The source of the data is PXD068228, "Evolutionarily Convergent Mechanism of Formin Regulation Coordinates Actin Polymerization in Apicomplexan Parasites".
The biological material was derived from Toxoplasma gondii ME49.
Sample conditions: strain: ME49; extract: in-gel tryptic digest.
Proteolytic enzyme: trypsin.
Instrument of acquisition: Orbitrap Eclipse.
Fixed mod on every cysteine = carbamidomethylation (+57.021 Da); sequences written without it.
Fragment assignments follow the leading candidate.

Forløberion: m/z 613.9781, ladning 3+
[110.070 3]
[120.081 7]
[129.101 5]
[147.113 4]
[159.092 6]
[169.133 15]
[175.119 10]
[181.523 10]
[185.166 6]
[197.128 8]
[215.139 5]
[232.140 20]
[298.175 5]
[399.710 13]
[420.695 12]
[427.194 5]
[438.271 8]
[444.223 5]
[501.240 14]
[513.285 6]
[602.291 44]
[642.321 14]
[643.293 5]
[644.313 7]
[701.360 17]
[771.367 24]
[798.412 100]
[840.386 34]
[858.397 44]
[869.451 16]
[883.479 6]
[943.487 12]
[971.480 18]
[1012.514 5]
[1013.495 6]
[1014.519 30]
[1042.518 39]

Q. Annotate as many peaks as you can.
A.
mz,ion
175.119,y1
232.140,y2
444.223,y4
501.240,y5
602.291,y6
701.360,y7
798.412,y8
399.710,y8++
869.451,y9
642.321,b5
771.367,b6
858.397,b7
971.480,b8
1042.518,b9
427.194,y4-NH3
840.386,b7-H2O
420.695,b7-H2O++
943.487,a8
1014.519,a9
169.133,PV-CO internal
197.128,PV internal
298.175,PVT internal

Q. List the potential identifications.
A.
- RQDLEESLAPVTGPDGR (almost certain)

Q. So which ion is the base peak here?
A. The peak at m/z 798.412 is assigned to y8, which represents the last 8 residues (PVTGPDGR), charge 1+.